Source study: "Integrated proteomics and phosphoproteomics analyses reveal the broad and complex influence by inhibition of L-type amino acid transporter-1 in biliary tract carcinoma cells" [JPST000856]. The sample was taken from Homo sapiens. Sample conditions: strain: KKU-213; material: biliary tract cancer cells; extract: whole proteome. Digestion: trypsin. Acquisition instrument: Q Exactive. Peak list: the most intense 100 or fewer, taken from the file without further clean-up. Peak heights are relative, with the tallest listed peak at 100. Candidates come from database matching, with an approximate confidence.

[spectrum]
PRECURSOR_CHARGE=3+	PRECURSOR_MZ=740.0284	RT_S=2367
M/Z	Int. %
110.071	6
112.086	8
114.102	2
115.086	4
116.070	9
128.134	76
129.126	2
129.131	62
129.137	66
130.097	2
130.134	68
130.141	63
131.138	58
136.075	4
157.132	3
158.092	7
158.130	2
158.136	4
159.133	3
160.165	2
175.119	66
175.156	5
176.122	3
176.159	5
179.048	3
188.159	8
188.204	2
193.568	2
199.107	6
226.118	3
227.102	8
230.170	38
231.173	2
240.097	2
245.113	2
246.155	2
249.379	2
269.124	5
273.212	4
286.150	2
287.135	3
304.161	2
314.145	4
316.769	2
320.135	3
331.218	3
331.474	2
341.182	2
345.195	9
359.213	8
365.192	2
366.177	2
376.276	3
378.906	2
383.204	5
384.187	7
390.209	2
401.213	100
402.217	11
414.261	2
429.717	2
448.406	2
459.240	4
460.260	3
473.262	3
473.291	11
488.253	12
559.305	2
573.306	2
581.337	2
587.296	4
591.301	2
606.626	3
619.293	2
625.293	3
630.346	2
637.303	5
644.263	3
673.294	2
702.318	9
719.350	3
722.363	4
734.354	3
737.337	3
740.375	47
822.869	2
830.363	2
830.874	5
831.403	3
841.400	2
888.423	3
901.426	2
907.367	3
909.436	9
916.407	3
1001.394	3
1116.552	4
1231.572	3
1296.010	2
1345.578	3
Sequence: [+229.1629]-DNQDREENDK[+229.1629]DPER
Estimated confidence: high
Modifications: a TMT 6/10/11-plex tag on the N-terminus and a TMT 6/10/11-plex tag on K10; Chemical formula: C83[13C]8H146N26[15N]2O36; Monoisotopic mass: 2217.0664 Da; Mass error: -1.3 ppm; Share of listed intensity explained: 74%; Bond coverage: 9 of 13; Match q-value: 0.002; Order not fixed by the main ion series: E6-D9, K10-D11
Peak labels: 401.213 is y3 | 128.134 is reporter ion | 130.134 is reporter ion | 129.137 is reporter ion | 175.119 is y1 | 130.141 is reporter ion | 129.131 is reporter ion | 131.138 is reporter ion | 230.170 is tag ion | 402.217 is y3 M+1 | 473.291 is int. DK[+229.1629] | 702.318 is b4 | 345.195 is b1 | 909.436 is b11++ | 227.102 is int. PE | 112.086 is imm(R-NH3) | 384.187 is y3-NH3 | 158.092 is y1-NH3 | 199.107 is int. PE-CO | 383.204 is y3-H2O | 459.240 is b2 | 587.296 is b3 | 1345.578 is b9 | 734.354 is precursor-NH3+++ | 176.122 is y1 M+1 | 287.135 is y2-NH3 | 673.294 is b9++ | 429.717 is b5++ | 559.305 is a3 | 231.173 is tag ion M+1 | 304.161 is y2 | 841.400 is b5-NH3 | 129.126 is reporter ion | 286.150 is y2-H2O